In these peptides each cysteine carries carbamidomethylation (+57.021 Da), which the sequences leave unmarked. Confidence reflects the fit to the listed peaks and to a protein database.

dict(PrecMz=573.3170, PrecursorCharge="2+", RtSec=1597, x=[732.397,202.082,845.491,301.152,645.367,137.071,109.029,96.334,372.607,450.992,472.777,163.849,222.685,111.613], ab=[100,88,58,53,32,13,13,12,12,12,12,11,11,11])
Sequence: SNVLSGGEKVR - 90%
Theoretical neutral mass: 1144.6200 Da
Precursor error: -0.5 ppm
Explained intensity: 78%
Backbone bonds with an ion: 4 of 10
Neutral mass: 1144.619 Da
Order not shown by the fragments: S1-N2, G6-R11
Marked peaks:
* 645.367 = y6+
* 732.397 = y7+
* 845.491 = y8+
* 472.777 = y9++
* 202.082 = b2+
* 301.152 = b3+

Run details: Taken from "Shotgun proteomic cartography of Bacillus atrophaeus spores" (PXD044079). Species of origin: Bacillus atrophaeus ATCC 9372. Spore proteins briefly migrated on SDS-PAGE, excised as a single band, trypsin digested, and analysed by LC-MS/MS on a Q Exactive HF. Sample conditions: strain: ATCC 9372; material: spores; extract: SDS-PAGE single band, trypsin digest. The enzyme used for digestion was trypsin. The instrument was Q Exactive HF.